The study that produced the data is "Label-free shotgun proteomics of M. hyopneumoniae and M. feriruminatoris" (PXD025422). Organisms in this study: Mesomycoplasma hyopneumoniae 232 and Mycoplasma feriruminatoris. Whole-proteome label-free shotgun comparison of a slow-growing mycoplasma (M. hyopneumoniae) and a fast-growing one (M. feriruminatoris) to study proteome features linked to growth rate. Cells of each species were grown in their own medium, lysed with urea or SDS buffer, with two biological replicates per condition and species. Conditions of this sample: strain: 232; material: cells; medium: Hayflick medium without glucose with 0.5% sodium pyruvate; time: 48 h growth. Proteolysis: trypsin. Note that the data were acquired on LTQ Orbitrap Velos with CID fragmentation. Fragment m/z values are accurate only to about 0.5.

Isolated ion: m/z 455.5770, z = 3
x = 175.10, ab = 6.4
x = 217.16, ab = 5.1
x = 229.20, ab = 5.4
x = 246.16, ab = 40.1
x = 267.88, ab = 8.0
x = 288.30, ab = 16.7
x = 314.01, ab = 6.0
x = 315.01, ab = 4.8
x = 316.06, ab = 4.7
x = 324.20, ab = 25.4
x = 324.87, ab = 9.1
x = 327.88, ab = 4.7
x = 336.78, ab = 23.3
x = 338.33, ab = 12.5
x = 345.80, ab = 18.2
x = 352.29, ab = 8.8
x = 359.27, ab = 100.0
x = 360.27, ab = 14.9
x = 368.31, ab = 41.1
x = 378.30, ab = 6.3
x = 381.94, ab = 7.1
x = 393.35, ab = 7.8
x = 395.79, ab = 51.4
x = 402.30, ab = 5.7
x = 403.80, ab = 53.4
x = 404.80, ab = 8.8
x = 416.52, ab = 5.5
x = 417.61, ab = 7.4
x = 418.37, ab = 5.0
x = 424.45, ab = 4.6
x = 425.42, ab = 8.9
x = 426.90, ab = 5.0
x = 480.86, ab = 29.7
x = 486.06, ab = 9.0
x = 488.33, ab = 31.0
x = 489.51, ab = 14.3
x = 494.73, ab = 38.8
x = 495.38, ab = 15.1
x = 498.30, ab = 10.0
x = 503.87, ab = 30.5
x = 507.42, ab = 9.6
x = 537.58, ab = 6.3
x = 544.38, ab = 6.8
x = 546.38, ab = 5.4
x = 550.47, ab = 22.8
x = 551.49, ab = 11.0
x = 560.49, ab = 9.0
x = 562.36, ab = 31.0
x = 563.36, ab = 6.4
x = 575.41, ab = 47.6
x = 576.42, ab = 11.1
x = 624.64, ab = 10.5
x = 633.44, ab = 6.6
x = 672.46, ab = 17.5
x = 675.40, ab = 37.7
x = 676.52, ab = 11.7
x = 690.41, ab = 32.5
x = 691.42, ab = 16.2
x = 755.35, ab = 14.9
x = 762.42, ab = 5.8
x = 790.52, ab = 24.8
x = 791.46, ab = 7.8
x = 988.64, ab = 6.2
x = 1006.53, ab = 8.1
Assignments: 175.10 [y1], 246.16 [y2], 359.27 [y3], 488.33 [y4], 575.41 [y5], 288.30 [y5++], 690.41 [y6], 345.80 [y6++], 402.30 [y7++], 507.42 [y9++], 633.44 [y11++], 352.29 [b3], 562.36 [b5], 675.40 [b6], 338.33 [b6++], 790.52 [b7], 395.79 [b7++], 1006.53 [b9], 503.87 [b9++], 560.49 [b10++], 229.20 [y2-NH3], 336.78 [y6-H2O++], 393.35 [y7-H2O++], 498.30 [y9-H2O++], 544.38 [b5-H2O], 324.20 [a3], 360.27 [y3 M+1], 563.36 [b5 M+1], 576.42 [y5 M+1], 676.52 [b6 M+1], 691.42 [y6 M+1], 791.46 [b7 M+1]
Rank 1: VDHPLIDSEIAR - 0.99
Error: -0.3 ppm | Bonds covered: 9 of 11 | Protein match: Uracil phosphoribosyltransferase (upp, Q600B3) | Location: 5-16 | Measured neutral mass: 1363.709 Da | Order taken from the database: D2-H3, P4-L5